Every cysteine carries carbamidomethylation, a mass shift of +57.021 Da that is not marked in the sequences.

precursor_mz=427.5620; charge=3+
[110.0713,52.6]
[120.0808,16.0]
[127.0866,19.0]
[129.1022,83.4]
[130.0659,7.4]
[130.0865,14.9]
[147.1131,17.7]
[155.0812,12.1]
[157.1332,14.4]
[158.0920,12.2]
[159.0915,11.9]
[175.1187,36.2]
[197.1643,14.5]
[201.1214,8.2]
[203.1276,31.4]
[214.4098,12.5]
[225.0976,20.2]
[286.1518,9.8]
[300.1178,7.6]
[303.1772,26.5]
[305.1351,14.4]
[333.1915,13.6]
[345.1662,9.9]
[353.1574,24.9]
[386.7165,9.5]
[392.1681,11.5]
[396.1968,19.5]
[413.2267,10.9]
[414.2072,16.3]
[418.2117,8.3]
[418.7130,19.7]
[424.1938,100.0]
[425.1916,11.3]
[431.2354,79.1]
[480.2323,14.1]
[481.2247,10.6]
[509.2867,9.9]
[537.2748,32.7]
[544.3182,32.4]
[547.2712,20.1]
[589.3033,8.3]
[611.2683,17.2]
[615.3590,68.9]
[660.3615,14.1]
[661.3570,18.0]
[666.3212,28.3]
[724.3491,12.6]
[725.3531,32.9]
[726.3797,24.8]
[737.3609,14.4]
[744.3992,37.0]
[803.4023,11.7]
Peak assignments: 175.1187 [y1]; 303.1772 [y2]; 431.2354 [y3]; 544.3182 [y4]; 615.3590 [y5]; 744.3992 [y6]; 225.0976 [b2]; 353.1574 [b3]; 424.1938 [b4]; 537.2748 [b5]; 666.3212 [b6]; 737.3609 [b7]; 158.0920 [y1-NH3]; 286.1518 [y2-NH3]; 413.2267 [y3-H2O]; 414.2072 [y3-NH3]; 726.3797 [y6-H2O]; 396.1968 [a4]; 110.0713 [immonium H]
Sequences that fit:
  HSQALEALQQR 0.99
Modifications: none; Formula: C53H89N19O18; Theoretical neutral mass: 1279.6633 Da; Bond coverage: 9 of 10; Measured neutral mass: 1279.664 Da

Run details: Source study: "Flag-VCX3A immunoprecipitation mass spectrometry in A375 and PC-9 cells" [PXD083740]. Source organism: Homo sapiens. Nuclear extracts by sequential fractionation, anti-Flag immunoprecipitation with Protein A/G beads, acid elution, trypsin digestion; label-free DDA LC-MS/MS on Q Exactive HF Orbitrap. Recorded for this sample: material: nuclear extract; genotype: doxycycline-inducible 3xFlag-VCX3A; extract: anti-Flag immunoprecipitate. The digesting enzyme was trypsin. MS/MS on Q Exactive HF, fragmentation by HCD.